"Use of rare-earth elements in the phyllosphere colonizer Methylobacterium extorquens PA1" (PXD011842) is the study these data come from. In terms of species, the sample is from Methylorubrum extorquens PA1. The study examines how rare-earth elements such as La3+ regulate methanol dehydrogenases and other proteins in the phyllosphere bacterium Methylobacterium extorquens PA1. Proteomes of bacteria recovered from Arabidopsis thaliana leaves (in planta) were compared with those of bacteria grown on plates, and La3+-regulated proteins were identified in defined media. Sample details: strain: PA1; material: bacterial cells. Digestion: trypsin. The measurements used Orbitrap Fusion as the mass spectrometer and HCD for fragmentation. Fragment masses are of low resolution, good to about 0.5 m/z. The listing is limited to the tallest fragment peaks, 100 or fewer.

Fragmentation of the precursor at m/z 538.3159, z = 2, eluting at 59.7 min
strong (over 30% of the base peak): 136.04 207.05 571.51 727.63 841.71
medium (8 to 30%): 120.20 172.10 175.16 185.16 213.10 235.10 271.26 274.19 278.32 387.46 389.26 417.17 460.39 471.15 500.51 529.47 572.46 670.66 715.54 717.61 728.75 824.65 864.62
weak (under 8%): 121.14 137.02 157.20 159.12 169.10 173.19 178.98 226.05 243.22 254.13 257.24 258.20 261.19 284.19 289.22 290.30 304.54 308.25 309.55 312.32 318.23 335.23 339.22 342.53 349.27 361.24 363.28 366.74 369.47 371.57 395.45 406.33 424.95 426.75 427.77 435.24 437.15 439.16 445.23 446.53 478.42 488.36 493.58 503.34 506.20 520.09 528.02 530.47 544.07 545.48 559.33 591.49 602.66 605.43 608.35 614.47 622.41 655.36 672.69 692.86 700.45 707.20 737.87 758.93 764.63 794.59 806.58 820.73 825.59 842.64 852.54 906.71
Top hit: AYNGVALLVR
P(correct): 99%
Modified residues: none | Molecular formula: C49H82N14O13 | Calculated mass: 1074.6186 Da | Error: -1.2 ppm | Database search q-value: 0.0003 | Measured neutral mass: 1074.617 Da | Stretches of unproven order: A1-Y2
Annotation:
imm(Y)	136.04
y1	175.16
a2	207.05
b2	235.10
y2	274.19
b3	349.27
y3	387.46
b4-NH3	389.26
b4	406.33
b5-NH3	488.36
y4	500.51
p-H2O(2+)	529.47
y5	571.51
y5+i	572.46
y6	670.66
y7	727.63
y7+i	728.75
y8-NH3	824.65
y8-NH3+i	825.59
y8	841.71
y8+i	842.64